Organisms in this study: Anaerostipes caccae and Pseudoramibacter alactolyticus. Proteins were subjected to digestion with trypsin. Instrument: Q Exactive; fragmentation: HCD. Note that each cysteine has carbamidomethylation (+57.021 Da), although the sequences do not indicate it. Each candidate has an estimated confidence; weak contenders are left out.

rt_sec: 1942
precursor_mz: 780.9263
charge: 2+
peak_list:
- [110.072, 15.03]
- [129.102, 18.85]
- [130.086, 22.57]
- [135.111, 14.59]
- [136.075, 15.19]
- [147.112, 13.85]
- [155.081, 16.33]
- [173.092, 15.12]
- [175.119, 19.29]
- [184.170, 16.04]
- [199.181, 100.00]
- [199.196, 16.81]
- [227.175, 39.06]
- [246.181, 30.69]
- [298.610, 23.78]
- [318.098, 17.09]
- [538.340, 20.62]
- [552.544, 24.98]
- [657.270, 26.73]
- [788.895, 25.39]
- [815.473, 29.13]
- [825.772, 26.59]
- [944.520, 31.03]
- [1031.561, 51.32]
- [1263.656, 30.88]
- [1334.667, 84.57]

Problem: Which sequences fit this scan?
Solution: IIATMSEHYIGVVK
Estimated confidence: confident

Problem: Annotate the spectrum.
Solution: 147.112 -> y(1) +K | 246.181 -> y(2) +V | 815.473 -> y(7) | 944.520 -> y(8) +E | 1031.561 -> y(9) +S | 1263.656 -> y(11) +TM | 1334.667 -> y(12) +A | 227.175 -> b(2) +II | 129.102 -> y(1)-H2O | 130.086 -> y(1)-NH3 | 199.181 -> a(2) | 155.081 -> int. AT-H2O | 173.092 -> int. AT | 110.072 -> H immonium | 136.075 -> Y immonium

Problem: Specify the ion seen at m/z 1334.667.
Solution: Ion y(12) is the peak at m/z 1334.667: the last 12 residues (ATMSEHYIGVVK), charge 1+.

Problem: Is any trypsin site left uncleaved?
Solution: Zero.

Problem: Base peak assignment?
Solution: The peak at m/z 199.181 is the ion a(2), which here means the first 2 residues (II), charge 1+, minus CO.